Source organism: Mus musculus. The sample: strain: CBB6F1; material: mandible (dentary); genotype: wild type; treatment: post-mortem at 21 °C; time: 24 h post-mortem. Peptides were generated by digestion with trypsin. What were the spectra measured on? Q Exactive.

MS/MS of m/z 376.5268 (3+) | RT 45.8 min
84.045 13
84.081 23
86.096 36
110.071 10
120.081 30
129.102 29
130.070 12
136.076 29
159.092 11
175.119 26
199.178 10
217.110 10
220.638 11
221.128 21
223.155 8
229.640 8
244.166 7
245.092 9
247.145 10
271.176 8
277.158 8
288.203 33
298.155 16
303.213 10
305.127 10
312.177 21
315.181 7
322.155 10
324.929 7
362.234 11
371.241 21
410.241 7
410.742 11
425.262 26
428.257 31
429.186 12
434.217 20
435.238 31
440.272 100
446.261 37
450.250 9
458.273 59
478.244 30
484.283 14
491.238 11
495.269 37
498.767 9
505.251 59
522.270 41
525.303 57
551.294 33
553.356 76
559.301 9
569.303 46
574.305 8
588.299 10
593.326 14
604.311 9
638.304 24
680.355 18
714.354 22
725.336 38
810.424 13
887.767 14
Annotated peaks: y1 +R at 175.119; y2 +I at 288.203; y3 +M(+15.99) at 435.238; y4 +S at 522.270; b2 +KW at 315.181; b3 +Y at 478.244; y2-NH3 at 271.176; y3-CH4SO at 371.241; y4-CH4SO at 458.273; y7-H2O++ at 491.238; b2-NH3 at 298.155; a3 at 450.250; imm Q-NH3 at 84.045; imm K-NH3 at 84.081; imm L/I at 86.096; imm Y at 136.076; imm W at 159.092
Candidates:
1) KWYQSM(+15.99)IR	0.99
Modified residues: oxidation on M6
Chemical formula: C51H78N14O13S
Theoretical neutral mass: 1126.5594 Da
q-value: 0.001
Source protein: Amelogenin, X isoform (Amelx, P63277)
Species: Mus musculus
Precursor neutral mass: 1126.559 Da
Termini: one end was not made by the enzyme
Order not fixed by the main ion series: K1-W2